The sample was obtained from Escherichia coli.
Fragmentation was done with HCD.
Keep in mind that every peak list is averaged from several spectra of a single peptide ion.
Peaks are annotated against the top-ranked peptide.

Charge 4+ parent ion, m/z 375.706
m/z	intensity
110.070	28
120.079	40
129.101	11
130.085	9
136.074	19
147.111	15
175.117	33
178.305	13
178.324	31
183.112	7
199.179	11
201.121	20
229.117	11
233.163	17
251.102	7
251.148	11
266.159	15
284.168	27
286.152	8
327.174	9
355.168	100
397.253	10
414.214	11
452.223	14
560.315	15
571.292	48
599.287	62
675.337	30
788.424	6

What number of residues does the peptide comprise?
12 residues in total.

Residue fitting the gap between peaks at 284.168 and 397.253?
They sit 113.085 apart, and that matches leucine or isoleucine (L/I) (residue mass 113.084).

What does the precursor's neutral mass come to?
That works out to 1498.795 Da: (m/z − 1.00728) × 4.

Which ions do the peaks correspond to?
110.070 (Imm-H) | 120.079 (Imm-F) | 129.101 (y1-H2O) | 130.085 (y1-NH3) | 136.074 (Imm-Y) | 147.111 (y1) | 201.121 (int(LD-CO)) | 229.117 (int(LD)) | 251.148 (int(LH)) | 266.159 (y2-H2O) | 284.168 (y2) | 327.174 (a3) | 355.168 (b3) | 397.253 (y3) | 414.214 (int(YLH)) | 452.223 (b4) | 560.315 (y4) | 571.292 (a5) | 599.287 (b5) | 675.337 (y5) | 788.424 (y6)

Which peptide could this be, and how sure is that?
E[Glu->pyro-Glu]SRPFILDYLHK
How sure: 0.99

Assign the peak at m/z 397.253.
Peak at m/z 397.253, assigned y3: the last 3 residues (LHK), charge 1+.

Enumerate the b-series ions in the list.
b3, b4 and b5.

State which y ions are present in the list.
y1, y2, y3, y4, y5 and y6.

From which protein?
Oxygen-insensitive NADPH nitroreductase (nfsA, P17117), residues 223 to 234.